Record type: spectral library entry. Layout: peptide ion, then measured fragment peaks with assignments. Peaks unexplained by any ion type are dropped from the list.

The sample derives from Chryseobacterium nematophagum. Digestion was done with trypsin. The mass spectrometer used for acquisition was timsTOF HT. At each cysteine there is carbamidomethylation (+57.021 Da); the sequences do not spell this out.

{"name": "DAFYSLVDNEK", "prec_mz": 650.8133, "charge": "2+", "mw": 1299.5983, "mzs": [283.14, 311.14, 334.14, 373.17, 390.20, 398.17, 484.24, 488.20, 505.22, 584.24, 604.29, 679.31, 717.38, 786.41, 787.38, 804.41, 949.46, 950.45, 967.47, 1096.53, 1114.54, 1300.61], "intensities": [7, 3, 13, 2, 6, 2, 4, 3, 21, 2, 34, 4, 26, 2, 4, 100, 9, 3, 70, 5, 12, 5], "annotation": ["internal FY-CO", "internal FY", "b3", "y3-NH3", "y3", "internal FYS", "y8^2", "y4-NH3", "y4", "b5", "y5", "b6-H2O", "y6", "y7-H2O", "y7-NH3", "y7", "y8-H2O", "y8-NH3", "y8", "y9-H2O", "y9", "p"]}
Certainty: 99%

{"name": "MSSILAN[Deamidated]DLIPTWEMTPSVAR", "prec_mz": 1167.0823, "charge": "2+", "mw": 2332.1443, "mzs": [401.24, 432.26, 504.28, 529.31, 532.28, 585.31, 603.32, 630.35, 718.34, 815.36, 833.38, 890.44, 918.46, 928.45, 946.46, 1041.53, 1042.52, 1059.54, 1158.58, 1274.63, 1387.70, 1914.96, 2333.15], "intensities": [3, 2, 2, 18, 4, 4, 6, 3, 5, 3, 14, 9, 2, 10, 23, 14, 8, 48, 4, 77, 9, 4, 100], "annotation": ["internal SSIL", "y4", "a5", "y5", "b5", "b6-H2O", "b6", "y6", "b7", "b8-H2O", "b8", "y8", "a9", "b9-H2O", "b9", "b10-H2O", "b10-NH3", "b10", "p-NH3^2", "y11", "y12", "y17", "p"]}
Certainty: 99%

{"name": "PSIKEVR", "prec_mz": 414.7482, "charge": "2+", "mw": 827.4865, "mzs": [274.19, 322.71, 357.21, 366.23, 385.22, 403.23, 458.26, 513.31, 514.30, 531.32, 537.31, 555.32, 627.39, 644.41, 713.43, 714.42, 731.44, 828.49], "intensities": [9, 2, 1, 1, 2, 9, 5, 3, 2, 31, 2, 2, 4, 36, 8, 6, 100, 14], "annotation": ["y2", "y5^2", "y6-H2O^2", "y6^2", "y3-H2O", "y3", "internal SIKE", "y4-H2O", "y4-NH3", "y4", "b5-H2O", "b5", "y5-NH3", "y5", "y6-H2O", "y6-NH3", "y6", "p"]}
Certainty: 99%